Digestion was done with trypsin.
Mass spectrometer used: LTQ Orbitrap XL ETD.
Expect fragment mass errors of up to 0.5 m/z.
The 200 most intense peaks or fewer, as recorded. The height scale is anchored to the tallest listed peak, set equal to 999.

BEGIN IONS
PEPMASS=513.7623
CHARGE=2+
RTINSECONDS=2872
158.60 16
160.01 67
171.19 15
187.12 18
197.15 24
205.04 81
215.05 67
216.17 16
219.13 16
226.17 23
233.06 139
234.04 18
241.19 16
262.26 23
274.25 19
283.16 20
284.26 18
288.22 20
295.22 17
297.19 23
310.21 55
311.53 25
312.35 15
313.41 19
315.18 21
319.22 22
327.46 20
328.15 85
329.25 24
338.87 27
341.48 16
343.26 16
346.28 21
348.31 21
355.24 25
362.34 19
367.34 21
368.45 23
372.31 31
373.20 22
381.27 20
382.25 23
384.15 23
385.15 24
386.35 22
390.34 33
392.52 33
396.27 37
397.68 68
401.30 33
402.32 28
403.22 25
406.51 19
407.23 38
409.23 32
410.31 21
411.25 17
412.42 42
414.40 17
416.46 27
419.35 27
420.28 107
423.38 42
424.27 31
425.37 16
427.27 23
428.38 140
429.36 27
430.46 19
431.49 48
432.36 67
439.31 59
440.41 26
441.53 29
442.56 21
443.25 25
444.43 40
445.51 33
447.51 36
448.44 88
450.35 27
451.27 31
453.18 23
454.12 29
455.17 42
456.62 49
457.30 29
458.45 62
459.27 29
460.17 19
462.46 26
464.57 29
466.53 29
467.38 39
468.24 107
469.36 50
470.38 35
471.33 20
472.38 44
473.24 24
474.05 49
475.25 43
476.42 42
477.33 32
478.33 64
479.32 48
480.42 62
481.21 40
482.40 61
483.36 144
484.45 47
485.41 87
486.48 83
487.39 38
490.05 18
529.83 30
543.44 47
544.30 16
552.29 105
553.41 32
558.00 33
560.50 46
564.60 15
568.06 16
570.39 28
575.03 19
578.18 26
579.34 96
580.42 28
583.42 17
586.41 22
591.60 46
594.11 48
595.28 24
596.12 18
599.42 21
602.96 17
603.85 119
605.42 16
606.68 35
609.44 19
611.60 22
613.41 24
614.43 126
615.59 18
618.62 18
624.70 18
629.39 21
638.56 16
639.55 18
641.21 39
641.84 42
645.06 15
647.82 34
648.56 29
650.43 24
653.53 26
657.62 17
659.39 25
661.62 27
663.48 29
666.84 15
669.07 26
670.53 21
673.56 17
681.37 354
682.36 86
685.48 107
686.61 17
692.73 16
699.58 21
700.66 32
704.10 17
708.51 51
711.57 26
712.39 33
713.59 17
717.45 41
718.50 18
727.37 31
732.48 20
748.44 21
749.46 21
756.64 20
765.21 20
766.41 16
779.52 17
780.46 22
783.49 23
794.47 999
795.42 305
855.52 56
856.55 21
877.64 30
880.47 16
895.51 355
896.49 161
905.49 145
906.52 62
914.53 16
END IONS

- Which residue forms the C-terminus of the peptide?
  Lysine (K).

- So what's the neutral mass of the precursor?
  Using (m/z − 1.00728) × 2, the mass is 1025.510 Da.

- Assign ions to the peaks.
  205.04	a2
215.05	b2-H2O
233.06	b2
310.21	y2
328.15	b3-H2O
346.28	b3
448.44	y7++
552.29	y4
553.41	y4 isotope
681.37	y5
682.36	y5 isotope
717.45	b6
718.50	b6 isotope
794.47	y6
795.42	y6 isotope
895.51	y7
896.49	y7 isotope

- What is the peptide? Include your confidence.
    MTLEEIYK, 99%